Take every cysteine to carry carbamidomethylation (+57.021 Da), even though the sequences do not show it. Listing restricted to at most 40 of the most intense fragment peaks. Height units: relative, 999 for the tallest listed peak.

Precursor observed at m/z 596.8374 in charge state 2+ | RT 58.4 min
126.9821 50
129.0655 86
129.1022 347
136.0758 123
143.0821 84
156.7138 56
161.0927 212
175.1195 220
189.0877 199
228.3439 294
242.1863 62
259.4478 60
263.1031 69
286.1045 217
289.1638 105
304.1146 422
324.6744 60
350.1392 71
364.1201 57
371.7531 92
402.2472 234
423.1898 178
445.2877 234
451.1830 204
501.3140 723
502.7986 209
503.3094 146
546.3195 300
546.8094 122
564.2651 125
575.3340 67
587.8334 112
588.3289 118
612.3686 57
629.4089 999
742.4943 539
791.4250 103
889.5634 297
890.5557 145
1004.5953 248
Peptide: TSDFLKVLNR
ID confidence: high
Calculated monoisotopic mass: 1191.6612 Da; Matched intensity: 77%; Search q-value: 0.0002; Protein: Actin-related protein 2/3 complex subunit 2 (Arpc2, Q9CVB6); Protein's organism: Mus musculus; Order taken from the database: none
Peak assignments:
126.9821 50 ?
129.0655 86 ?
129.1022 347 ?
136.0758 123 ?
143.0821 84 ?
156.7138 56 ?
161.0927 212 a(2)
175.1195 220 y(1)
189.0877 199 b(2)
228.3439 294 ?
242.1863 62 internal LK
259.4478 60 ?
263.1031 69 internal DF
286.1045 217 b(3)-18
289.1638 105 y(2)
304.1146 422 b(3)
324.6744 60 ?
350.1392 71 ?
364.1201 57 ?
371.7531 92 y(6)^2
402.2472 234 y(3)
423.1898 178 a(4)
445.2877 234 y(7)^2
451.1830 204 b(4)
501.3140 723 y(4)
502.7986 209 y(8)^2
503.3094 146 ?
546.3195 300 y(9)^2
546.8094 122 ?
564.2651 125 b(5)
575.3340 67 ?
587.8334 112 p-18^2
588.3289 118 p-17^2
612.3686 57 ?
629.4089 999 y(5)
742.4943 539 y(6)
791.4250 103 b(7)
889.5634 297 y(7)
890.5557 145 ?
1004.5953 248 y(8)

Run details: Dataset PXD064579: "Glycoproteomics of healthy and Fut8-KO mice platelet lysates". The sample under study is from Mus musculus. The study checks by N-glycoproteomics whether knocking out Fut8, the enzyme that adds core fucose, removes core fucosylation from mouse platelet proteins. Platelet lysates from healthy wild-type mice (n = 3) and Fut8 knockout mice (n = 3) were compared. Sample details: material: platelet lysate; extract: HILIC glycopeptide enrichment of tryptic peptides. Proteins were cut into peptides with trypsin. Fragmentation was carried out by HCD, with Orbitrap Exploris 480 as the instrument.